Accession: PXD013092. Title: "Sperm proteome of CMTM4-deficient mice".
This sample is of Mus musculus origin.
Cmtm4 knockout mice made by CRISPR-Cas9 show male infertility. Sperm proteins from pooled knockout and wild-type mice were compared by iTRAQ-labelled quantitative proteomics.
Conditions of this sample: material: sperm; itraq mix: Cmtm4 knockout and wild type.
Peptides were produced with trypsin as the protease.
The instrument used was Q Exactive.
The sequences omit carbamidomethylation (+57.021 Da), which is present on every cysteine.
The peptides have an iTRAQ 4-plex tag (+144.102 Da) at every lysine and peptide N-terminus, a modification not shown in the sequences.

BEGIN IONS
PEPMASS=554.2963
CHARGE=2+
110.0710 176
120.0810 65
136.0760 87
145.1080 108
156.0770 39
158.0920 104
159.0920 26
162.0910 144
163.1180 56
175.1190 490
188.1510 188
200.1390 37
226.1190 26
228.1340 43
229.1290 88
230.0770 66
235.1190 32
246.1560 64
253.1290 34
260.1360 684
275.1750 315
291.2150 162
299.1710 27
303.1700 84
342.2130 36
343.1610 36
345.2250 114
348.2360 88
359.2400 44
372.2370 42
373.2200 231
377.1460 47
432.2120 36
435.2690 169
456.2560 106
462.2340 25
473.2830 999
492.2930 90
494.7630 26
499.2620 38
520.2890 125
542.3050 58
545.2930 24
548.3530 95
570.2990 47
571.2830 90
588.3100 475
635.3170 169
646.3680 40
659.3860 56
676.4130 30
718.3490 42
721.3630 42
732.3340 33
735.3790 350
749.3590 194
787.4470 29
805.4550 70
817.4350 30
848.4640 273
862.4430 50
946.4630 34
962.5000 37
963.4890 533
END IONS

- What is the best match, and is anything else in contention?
  DIFN(deam)NLAR (confident, 99%)

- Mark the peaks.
  120.0810: immonium F | 145.1080: intact tag | 158.0920: y1-NH3 | 175.1190: y1 | 200.1390: int. NL-CO | 228.1340: int. NL | 229.1290: y2-NH3 | 230.0770: int. N(deam)N | 246.1560: y2 | 260.1360: b1 | 299.1710: int. NLA | 342.2130: y3-NH3 | 343.1610: int. N(deam)NL | 345.2250: a2 | 359.2400: y3 | 373.2200: b2 | 377.1460: int. FN(deam)N | 456.2560: y4-NH3 | 473.2830: y4 | 492.2930: a3 | 520.2890: b3 | 545.2930: p-H2O++ | 571.2830: y5-NH3 | 588.3100: y5 | 635.3170: b4 | 718.3490: y6-NH3 | 721.3630: a5 | 732.3340: b5-NH3 | 735.3790: y6 | 749.3590: b5 | 848.4640: y7 | 862.4430: b6

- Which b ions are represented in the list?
  b1, b2, b3, b4, b5 and b6.

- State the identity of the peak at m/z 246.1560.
  m/z 246.1560 is assigned as y2, that is, the last 2 residues (AR), charge 1+.